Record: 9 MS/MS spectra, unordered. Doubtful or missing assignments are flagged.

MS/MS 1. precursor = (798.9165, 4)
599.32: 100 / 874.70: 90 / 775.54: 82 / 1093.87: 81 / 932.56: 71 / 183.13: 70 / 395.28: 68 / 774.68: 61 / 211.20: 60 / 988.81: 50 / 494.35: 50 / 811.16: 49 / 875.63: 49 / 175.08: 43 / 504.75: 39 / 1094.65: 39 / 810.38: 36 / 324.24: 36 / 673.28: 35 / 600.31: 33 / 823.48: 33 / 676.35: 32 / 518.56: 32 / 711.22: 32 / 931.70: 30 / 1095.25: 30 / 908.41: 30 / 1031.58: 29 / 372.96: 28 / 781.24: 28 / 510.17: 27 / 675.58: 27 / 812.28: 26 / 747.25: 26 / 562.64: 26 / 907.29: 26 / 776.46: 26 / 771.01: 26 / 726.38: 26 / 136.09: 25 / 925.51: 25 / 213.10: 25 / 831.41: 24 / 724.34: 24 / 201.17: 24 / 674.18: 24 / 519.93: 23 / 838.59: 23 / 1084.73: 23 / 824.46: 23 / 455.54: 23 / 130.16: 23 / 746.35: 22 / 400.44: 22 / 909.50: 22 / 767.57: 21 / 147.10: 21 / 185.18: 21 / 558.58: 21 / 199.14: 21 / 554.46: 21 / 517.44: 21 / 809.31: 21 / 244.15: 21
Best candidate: none found

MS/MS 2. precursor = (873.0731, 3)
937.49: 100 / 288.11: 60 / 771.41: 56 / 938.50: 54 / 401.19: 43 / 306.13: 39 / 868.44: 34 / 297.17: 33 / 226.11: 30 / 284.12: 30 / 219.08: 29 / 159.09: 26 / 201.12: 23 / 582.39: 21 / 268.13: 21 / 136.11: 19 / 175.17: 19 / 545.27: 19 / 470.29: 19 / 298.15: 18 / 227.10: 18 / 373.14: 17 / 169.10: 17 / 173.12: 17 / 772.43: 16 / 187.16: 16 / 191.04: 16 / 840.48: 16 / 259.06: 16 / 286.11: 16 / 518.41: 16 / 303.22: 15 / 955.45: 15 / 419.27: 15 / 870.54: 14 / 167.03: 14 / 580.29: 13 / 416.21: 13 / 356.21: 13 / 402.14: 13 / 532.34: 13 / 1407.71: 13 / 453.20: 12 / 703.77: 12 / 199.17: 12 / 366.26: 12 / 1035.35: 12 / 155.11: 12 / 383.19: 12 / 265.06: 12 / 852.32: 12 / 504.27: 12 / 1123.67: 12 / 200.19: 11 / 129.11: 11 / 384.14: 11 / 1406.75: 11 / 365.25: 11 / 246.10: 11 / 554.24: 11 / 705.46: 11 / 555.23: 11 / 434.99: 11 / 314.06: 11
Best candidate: SMSLIPTSPQAPGEWPS(ph)PEELGAR
Match probability: 99%
Interpreted peaks: 175.17: y1, 246.10: y2, 303.22: y3, 416.21: y4, 545.27: y5, 771.41: y7, 1035.35: y9, 518.41: y9^2, 1407.71: y12, 219.08: b2, 306.13: b3, 419.27: b4, 532.34: b5, 937.49: y9-H3PO4, 201.12: b2-H2O, 288.11: b3-H2O, 401.19: b4-H2O, 191.04: a2, 504.27: a5, 159.09: Imm-W, 402.14: b4-H2O isotope, 772.43: y7 isotope

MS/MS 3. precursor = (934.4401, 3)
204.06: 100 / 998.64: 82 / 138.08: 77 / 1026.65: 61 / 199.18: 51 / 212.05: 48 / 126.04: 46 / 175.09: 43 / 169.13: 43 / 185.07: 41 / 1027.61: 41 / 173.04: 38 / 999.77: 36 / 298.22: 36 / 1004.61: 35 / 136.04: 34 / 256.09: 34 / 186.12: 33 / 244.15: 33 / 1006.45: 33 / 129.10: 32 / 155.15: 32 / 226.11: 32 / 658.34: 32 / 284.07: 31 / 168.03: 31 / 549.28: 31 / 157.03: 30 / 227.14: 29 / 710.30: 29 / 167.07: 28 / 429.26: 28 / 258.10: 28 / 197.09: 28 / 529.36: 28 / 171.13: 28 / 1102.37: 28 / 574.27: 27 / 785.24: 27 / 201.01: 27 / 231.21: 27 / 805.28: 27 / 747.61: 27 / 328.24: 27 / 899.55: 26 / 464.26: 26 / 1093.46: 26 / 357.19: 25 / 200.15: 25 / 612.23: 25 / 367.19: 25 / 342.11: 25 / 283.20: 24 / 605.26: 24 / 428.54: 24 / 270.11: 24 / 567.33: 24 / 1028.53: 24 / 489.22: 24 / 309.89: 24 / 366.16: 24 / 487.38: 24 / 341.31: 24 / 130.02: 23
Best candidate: unassigned

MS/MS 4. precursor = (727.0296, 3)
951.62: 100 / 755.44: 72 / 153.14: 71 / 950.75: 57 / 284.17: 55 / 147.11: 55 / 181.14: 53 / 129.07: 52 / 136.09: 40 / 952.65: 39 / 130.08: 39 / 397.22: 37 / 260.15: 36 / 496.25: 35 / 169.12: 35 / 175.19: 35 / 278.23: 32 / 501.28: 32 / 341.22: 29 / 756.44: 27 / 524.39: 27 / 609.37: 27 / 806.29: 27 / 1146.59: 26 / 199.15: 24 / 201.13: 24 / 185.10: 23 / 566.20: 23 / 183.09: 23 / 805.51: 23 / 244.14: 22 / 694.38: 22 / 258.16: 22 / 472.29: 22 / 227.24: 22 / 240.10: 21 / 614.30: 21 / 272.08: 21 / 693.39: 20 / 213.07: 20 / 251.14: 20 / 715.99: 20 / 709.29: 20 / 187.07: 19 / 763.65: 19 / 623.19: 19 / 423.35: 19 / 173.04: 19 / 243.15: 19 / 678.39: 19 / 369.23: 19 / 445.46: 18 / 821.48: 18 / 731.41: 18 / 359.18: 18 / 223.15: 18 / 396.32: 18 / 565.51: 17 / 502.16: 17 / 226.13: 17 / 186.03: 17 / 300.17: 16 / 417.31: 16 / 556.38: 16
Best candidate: T(ph)PPDTELHQEPVPADLVLK
Match probability: 65%
Other possibilities: TPPDT(ph)ELHQEPVPADLVLK (prob. 35%)
Interpreted peaks (best match): 147.11: y1, 260.15: y2, 359.18: y3, 472.29: y4, 755.44: y7, 951.62: y9, 950.75: y17^2, 129.07: y1-H2O, 243.15: y2-NH3, 341.22: y3-H2O, 181.14: b2-H3PO4, 278.23: b3-H3PO4, 623.19: b6-H3PO4, 501.28: b9-H3PO4^2, 614.30: b11-H3PO4^2, 805.51: b15-H3PO4^2, 251.14: a2, 806.29: a7, 694.38: precursor-H3PO4^3, 756.44: y7 isotope, 952.65: y9 isotope

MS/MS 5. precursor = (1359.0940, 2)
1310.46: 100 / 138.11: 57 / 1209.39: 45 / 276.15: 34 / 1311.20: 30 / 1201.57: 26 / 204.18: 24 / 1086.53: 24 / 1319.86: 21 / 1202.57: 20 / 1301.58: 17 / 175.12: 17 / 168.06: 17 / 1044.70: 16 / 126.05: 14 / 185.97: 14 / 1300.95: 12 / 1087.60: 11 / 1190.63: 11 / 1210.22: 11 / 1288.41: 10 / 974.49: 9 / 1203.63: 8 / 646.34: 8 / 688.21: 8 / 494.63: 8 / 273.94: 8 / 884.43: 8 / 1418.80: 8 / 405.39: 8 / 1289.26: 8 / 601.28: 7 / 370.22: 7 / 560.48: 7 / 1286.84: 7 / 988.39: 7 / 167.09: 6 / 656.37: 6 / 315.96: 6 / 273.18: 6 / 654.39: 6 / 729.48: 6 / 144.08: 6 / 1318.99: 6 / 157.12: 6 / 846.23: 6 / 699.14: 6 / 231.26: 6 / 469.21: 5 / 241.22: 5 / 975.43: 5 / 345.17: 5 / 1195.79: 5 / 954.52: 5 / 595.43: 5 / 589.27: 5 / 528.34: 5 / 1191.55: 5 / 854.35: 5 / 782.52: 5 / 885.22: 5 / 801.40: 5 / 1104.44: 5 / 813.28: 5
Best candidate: SDISERPSVDDVES(ph)ETGSTGALETR
Match probability: 95%
Interpreted peaks: 175.12: y1, 276.15: y2, 589.27: y5, 646.34: y6, 1288.41: y12, 688.21: b6, 1086.53: b10, 1201.57: b11, 157.12: y1-H2O, 729.48: y7-H2O, 974.49: y10-H2O, 1104.44: y11-NH3, 1190.63: y12-H3PO4, 1418.80: y14-H3PO4, 1044.70: y20-H3PO4^2, 1209.39: y23-H3PO4^2, 854.35: b8-H2O, 954.52: b9-NH3, 1310.46: precursor-H3PO4^2, 1087.60: b10 isotope, 1191.55: y12-H3PO4 isotope, 1202.57: b11 isotope, 1289.26: y12 isotope

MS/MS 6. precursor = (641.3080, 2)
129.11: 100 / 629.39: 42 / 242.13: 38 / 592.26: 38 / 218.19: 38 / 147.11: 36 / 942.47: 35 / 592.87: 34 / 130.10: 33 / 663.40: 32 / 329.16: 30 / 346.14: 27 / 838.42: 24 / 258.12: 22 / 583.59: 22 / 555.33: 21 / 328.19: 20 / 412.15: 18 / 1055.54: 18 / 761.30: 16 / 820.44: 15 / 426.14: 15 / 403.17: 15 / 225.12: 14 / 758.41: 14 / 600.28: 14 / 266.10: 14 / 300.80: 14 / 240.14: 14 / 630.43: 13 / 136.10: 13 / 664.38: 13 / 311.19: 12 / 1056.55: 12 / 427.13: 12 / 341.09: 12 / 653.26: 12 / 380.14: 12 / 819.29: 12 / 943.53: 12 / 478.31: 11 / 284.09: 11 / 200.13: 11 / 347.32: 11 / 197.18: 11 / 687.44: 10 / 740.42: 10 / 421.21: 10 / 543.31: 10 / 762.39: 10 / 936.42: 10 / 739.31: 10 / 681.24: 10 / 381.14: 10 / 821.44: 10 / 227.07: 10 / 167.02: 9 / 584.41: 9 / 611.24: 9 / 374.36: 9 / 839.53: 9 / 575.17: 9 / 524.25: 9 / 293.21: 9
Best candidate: KLS(ph)DEPSVQAK
Match probability: 90%
Interpreted peaks: 147.11: y1, 218.19: y2, 346.14: y3, 629.39: y6, 758.41: y7, 242.13: b2, 524.25: b4, 653.26: b5, 936.42: b8, 129.11: y1-H2O, 200.13: y2-H2O, 328.19: y3-H2O, 329.16: y3-NH3, 740.42: y7-H2O, 942.47: y9-H3PO4, 1055.54: y10-H3PO4, 225.12: b2-NH3, 311.19: b3-H3PO4, 426.14: b4-H3PO4, 555.33: b5-H3PO4, 739.31: b7-H3PO4, 819.29: b7-H2O, 838.42: b8-H3PO4, 592.26: precursor-H3PO4^2, 630.43: y6 isotope, 839.53: b8-H3PO4 isotope, 943.53: y9-H3PO4 isotope, 1056.55: y10-H3PO4 isotope

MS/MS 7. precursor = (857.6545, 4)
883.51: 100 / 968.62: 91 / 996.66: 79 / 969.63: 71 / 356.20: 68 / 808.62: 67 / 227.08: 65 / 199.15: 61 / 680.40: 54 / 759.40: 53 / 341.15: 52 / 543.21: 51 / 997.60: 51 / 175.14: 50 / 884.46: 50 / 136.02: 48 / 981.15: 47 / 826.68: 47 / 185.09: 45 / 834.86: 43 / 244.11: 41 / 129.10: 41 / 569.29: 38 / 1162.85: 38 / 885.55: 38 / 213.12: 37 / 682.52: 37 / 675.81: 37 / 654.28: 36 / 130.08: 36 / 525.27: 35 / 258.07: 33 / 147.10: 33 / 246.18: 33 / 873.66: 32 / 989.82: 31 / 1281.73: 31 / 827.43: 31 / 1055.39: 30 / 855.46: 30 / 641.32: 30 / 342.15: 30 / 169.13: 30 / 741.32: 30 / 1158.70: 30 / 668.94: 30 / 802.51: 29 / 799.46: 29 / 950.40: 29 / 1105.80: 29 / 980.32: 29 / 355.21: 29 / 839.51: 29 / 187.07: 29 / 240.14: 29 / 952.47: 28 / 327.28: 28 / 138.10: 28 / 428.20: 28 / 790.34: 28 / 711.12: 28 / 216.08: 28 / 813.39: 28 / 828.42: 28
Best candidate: unknown

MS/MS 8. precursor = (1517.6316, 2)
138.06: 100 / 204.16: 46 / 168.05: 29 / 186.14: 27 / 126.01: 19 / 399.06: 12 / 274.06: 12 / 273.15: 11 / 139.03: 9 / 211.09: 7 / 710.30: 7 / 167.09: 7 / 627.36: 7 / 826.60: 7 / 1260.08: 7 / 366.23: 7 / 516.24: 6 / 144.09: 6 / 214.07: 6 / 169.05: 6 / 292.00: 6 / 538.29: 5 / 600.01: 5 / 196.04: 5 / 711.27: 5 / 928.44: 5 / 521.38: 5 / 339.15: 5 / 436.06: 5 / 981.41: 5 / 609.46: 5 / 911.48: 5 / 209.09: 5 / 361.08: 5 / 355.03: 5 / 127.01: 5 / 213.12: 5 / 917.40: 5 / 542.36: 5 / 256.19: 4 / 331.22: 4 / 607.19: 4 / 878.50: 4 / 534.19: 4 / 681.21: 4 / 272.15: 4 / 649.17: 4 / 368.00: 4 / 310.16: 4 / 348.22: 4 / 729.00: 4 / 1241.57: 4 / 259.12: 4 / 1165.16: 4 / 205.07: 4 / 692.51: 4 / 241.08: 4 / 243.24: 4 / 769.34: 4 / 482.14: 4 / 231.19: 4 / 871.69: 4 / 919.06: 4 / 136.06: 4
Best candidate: no confident match

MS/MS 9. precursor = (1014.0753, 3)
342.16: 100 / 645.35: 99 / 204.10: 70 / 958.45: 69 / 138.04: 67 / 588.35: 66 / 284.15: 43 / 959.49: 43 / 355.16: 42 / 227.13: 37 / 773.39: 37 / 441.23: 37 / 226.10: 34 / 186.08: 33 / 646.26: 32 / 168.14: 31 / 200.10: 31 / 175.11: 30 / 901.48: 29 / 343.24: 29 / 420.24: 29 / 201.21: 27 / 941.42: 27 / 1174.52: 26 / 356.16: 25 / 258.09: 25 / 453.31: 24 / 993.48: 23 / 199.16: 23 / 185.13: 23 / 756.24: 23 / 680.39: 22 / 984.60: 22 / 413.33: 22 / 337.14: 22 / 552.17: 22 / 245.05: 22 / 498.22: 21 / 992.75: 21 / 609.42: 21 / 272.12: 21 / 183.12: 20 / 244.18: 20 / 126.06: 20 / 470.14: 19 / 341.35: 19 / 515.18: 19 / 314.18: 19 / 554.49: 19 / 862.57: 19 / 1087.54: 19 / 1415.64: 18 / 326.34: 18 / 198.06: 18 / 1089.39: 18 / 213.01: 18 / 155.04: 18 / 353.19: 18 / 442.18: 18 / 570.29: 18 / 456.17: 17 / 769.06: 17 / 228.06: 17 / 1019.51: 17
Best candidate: unidentified

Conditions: Origin (species): Mus musculus. For these measurements the instrument was Orbitrap Fusion Lumos. MS2 resolution: low (0.5 m/z tolerance).